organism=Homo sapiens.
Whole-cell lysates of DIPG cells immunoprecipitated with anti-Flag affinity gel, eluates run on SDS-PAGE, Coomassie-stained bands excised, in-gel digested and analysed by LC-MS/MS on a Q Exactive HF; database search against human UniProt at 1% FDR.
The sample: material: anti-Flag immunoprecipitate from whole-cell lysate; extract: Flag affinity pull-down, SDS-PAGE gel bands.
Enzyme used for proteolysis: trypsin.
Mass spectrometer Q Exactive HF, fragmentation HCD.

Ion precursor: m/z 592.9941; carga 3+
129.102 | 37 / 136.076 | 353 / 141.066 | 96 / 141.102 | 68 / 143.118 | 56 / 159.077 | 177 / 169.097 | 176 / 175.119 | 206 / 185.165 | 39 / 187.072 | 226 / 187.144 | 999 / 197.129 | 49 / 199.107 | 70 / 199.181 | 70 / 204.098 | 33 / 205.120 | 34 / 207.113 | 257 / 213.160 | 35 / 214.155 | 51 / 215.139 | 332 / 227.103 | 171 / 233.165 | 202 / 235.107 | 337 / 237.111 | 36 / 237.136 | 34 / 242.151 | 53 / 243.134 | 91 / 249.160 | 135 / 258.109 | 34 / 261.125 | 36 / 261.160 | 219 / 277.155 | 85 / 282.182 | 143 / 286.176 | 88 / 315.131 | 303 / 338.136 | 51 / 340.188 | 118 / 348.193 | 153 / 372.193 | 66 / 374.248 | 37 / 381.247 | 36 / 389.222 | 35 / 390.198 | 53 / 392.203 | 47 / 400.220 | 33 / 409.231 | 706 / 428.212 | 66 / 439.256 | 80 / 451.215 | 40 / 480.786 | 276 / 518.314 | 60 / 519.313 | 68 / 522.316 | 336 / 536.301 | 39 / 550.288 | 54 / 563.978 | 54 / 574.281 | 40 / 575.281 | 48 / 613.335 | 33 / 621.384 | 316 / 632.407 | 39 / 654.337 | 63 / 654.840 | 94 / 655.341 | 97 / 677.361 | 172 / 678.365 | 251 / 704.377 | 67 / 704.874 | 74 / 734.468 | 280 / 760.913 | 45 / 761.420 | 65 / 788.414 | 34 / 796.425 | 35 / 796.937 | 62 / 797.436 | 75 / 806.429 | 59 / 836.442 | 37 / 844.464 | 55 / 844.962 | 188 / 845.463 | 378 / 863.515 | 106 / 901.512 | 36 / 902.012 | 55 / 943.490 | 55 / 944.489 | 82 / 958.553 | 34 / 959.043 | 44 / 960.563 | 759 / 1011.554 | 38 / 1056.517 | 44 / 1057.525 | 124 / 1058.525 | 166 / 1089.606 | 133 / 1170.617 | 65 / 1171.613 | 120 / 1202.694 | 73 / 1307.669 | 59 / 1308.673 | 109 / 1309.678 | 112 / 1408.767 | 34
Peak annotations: 175.119 -> y1, 409.231 -> y3, 205.120 -> y3++, 522.316 -> y4, 621.384 -> y5, 734.468 -> y6, 863.515 -> y7, 960.563 -> y8, 480.786 -> y8++, 1089.606 -> y9, 1202.694 -> y10, 187.072 -> b2, 315.131 -> b3, 428.212 -> b4, 575.281 -> b5, 392.203 -> y3-NH3, 536.301 -> y9-H2O++, 159.077 -> a2, 400.220 -> a4, 340.188 -> int. LEP, 389.222 -> int. QLF, 439.256 -> int. PELV
Best candidate: GEQLFLEPELVIPHR
ID confidence: 0.99
PTMs: none
Chemical formula: C82H129N21O23
Precursor error: +1.9 ppm
Explained intensity: 35%
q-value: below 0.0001
Organism: Homo sapiens
Observed mass: 1775.960 Da
Residues the ladder does not order: G1-E2, P13-H14